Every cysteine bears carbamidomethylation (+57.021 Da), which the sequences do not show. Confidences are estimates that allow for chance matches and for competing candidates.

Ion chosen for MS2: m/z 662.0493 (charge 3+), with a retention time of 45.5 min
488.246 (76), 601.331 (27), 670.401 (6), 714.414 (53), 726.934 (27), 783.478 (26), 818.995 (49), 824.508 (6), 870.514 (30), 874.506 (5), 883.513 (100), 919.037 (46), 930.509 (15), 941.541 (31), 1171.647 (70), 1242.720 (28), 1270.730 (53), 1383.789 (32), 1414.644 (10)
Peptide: FAEALLREIAGVIIPSER (prob. 0.99)
Modifications: none
Share of listed intensity explained: 98%
Backbone bonds with an ion: 13 of 17
Taxon: Arabidopsis thaliana
Residues the ladder does not order: R7-E8, P15-R18
Peak assignments:
488.246 76 y4
601.331 27 y5
670.401 6 y12²⁺
714.414 53 y6
726.934 27 y13²⁺
783.478 26 y14²⁺
818.995 49 y15²⁺
824.508 6 unassigned
870.514 30 y8
874.506 5 y16-H2O²⁺
883.513 100 y16²⁺
919.037 46 y17²⁺
930.509 15 b8
941.541 31 y9
1171.647 70 b11
1242.720 28 a12
1270.730 53 b12
1383.789 32 b13
1414.644 10 unassigned

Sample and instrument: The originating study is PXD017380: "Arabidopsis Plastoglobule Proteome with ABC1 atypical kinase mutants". The sample analysed here came from Arabidopsis thaliana. Recorded for this sample: strain: Col-0; time: 2.5 weeks growth; medium: soil, 16 hour photoperiod. Enzymatic digestion was performed using trypsin. The spectra were recorded on Q Exactive.